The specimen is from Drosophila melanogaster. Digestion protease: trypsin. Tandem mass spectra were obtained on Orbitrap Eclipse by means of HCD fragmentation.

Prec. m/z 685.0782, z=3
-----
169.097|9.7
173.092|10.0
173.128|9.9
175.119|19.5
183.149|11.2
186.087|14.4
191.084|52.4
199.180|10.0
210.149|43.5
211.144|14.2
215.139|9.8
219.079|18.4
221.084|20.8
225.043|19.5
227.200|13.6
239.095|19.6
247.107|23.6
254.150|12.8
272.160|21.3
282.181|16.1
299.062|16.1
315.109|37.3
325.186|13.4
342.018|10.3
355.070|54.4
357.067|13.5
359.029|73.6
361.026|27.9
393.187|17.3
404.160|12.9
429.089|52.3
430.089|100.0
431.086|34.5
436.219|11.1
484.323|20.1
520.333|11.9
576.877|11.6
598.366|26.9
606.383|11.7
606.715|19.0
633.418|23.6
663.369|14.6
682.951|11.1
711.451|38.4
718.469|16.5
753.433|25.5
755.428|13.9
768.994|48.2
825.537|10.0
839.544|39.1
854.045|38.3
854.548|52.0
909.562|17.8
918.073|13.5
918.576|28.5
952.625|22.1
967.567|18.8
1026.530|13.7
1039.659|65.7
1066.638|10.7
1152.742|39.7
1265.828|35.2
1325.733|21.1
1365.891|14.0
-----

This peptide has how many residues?
It has 19 residues.

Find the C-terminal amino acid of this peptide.
R = arginine.

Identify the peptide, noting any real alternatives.
* SMQGITAVLLSLKLNPVIR - 0.99

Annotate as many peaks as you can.
175.119 (y1), 191.084 (a2), 219.079 (b2), 254.150 (internal-GIT-18), 272.160 (internal-GIT), 325.186 (internal-LNP), 404.160 (b4), 484.323 (y4), 520.333 (y9^2), 576.877 (y10^2), 598.366 (y5), 633.418 (y11^2), 682.951 (y12^2), 711.451 (y6), 718.469 (y13^2), 768.994 (y14^2), 825.537 (y15^2), 839.544 (y7), 854.045 (y16^2), 854.548 (y16^2+i), 909.562 (y17-17^2), 918.073 (y17^2), 918.576 (y17^2+i), 952.625 (y8), 1039.659 (y9), 1152.742 (y10), 1265.828 (y11)

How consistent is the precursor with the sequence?
The error is -0.1 ppm, given a calculated m/z of 685.0782.

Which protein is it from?
Vacuolar protein sorting-associated protein 45 (Vps45, Q9VHB5), residues 159 to 177.